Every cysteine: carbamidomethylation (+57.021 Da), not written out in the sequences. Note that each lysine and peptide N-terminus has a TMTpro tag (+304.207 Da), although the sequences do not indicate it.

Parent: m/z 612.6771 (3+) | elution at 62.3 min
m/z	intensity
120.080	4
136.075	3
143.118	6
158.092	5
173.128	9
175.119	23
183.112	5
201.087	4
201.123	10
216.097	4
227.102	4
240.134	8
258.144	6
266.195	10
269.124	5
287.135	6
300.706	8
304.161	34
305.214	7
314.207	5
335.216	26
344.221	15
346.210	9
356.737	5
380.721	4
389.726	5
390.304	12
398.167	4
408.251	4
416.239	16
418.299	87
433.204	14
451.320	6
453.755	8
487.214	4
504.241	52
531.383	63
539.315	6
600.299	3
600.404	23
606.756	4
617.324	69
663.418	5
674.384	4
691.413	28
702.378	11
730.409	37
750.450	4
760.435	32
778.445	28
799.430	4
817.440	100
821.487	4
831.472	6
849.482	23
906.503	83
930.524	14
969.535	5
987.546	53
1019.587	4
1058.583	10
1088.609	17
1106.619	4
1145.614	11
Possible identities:
* IICSAGLSLLAEER [very high, 99%]
Mods: only the fixed ones
Chemical formula: C73[13C]7H139N19[15N]2O25S
Theoretical neutral mass: 1835.0147 Da
Matched intensity: 83%
Cleavages seen: 13 of 13
From protein: N-terminal Xaa-Pro-Lys N-methyltransferase 1 (NTMT1, Q9BV86)
Residues: 193-206
Organism: Homo sapiens
Precursor neutral mass: 1835.009 Da
Residues the ladder does not order: none
Fragment annotation:
158.092  y1-17
173.128  int LS-28
175.119  y1
183.112  int LS-18
201.087  int AE
201.123  int LS
216.097  int SAG
240.134  int GLS-18
258.144  int GLS
287.135  y2-17
304.161  y2
305.214  tag ion
314.207  int LSL
390.304  a1
418.299  b1
433.204  y3
487.214  y4-17
504.241  y4
531.383  b2
600.299  y5-17
617.324  y5
663.418  a3
691.413  b3
730.409  y6
750.450  a4
760.435  b4-18
778.445  b4
799.430  y7-18
817.440  y7
821.487  a5
831.472  b5-18
849.482  b5
906.503  b6
930.524  y8
969.535  y9-18
987.546  y9
1019.587  b7
1058.583  y10
1088.609  b8-18
1106.619  b8
1145.614  y11

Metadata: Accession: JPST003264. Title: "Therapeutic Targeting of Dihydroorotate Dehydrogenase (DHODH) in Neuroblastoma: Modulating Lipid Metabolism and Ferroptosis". The biological material was derived from Homo sapiens. Sample conditions: strain: SK-N-BE(2)C; material: cells; medium: DMEM with 10% fetal bovine serum; mixed conditions: Regorafenib vs DMSO vehicle, DHODH shRNA knockdown vs LacZ control; fraction: fraction 7. Enzyme: trypsin. Tandem mass spectra were obtained on Orbitrap Fusion Lumos by means of HCD fragmentation.